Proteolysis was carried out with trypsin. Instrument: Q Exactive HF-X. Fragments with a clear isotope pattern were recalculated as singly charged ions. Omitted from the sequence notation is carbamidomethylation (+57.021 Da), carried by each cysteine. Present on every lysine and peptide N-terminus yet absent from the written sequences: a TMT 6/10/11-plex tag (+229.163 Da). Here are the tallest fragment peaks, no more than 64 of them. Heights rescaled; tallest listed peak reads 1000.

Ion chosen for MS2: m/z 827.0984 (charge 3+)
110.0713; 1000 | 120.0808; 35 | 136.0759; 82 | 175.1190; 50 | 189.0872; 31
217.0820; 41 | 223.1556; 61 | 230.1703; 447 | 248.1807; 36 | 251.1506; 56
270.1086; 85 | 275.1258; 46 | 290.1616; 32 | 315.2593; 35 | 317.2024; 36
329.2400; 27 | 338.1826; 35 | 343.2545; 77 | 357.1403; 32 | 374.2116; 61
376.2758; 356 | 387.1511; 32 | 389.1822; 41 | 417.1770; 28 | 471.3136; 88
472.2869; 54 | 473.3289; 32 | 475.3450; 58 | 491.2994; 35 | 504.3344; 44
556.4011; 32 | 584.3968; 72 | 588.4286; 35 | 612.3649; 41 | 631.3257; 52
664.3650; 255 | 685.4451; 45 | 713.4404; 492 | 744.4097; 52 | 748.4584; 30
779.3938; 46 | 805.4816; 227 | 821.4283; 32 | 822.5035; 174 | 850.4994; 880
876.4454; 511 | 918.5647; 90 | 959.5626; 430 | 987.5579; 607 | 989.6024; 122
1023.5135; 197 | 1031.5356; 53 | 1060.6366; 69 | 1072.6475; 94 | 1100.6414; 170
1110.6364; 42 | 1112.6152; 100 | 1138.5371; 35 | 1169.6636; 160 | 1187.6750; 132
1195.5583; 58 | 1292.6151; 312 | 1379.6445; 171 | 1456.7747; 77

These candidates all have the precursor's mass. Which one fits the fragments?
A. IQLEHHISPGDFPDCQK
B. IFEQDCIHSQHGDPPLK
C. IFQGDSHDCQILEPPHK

Selected: A, IQLEHHISPGDFPDCQK.

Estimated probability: 0.99
Fragment assignments: y1 at 376.28, y2 at 504.33, y3 at 664.37, y4 at 779.39, y5 at 876.45, y6 at 1023.51, y7 at 1138.54, y8 at 1195.56, y9 at 1292.62, y10 at 1379.64, b1 at 343.25, b2 at 471.31, b3 at 584.40, b4 at 713.44, b5 at 850.50, b6 at 987.56, b7 at 1100.64, b8 at 1187.68, b11 at 1456.77, b8-H2O at 1169.66, a1 at 315.26, a3 at 556.40, a4 at 685.45, a5 at 822.50, a6 at 959.56, a7 at 1072.65, precursor-NH3(3+) at 821.43, int. HI-CO at 223.16, int. HI at 251.15, int. PGD at 270.11, int. HH at 275.13, int. HIS at 338.18, int. SPGD at 357.14, int. PGDF at 417.18, immonium H at 110.07, immonium F at 120.08, tag ion at 230.17